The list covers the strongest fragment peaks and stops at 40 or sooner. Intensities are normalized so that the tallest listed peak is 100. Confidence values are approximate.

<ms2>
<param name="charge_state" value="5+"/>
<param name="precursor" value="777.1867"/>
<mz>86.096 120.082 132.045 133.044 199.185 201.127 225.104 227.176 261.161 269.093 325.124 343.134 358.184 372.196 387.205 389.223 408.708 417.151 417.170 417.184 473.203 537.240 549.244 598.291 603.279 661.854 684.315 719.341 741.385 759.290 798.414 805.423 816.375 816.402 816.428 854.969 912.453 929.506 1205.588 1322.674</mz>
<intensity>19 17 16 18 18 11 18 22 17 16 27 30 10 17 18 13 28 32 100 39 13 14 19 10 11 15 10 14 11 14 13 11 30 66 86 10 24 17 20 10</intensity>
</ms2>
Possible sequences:
- ILC(+57.02)PGGEGFRPNPITVILEDIDEC(+57.02)QELPGLC(+57.02)QGGK [toss-up, 60%]
- none of these [toss-up, 40%]
Precursor neutral mass: 3880.897 Da
What each peak is: 549.24 is y5 | 719.34 is y7 | 816.40 is y8 | 408.71 is y8++ | 227.18 is b2 | 387.21 is b3 | 598.29 is b6 | 805.42 is b15++ | 912.45 is y9-NH3 | 86.10 is imm(L/I) | 120.08 is imm(F) | 133.04 is imm(C(cam))

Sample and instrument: Biological source: Homo sapiens. Tryptic digest of 4 µg cell lysate injected directly on a 2 m, 100 µm i.d. monolithic silica C18 capillary column; 8 h gradient at 500 nL/min; TripleTOF 5600; UniProt search, 1% FDR. Digest: trypsin. Instrument used: TripleTOF 5600.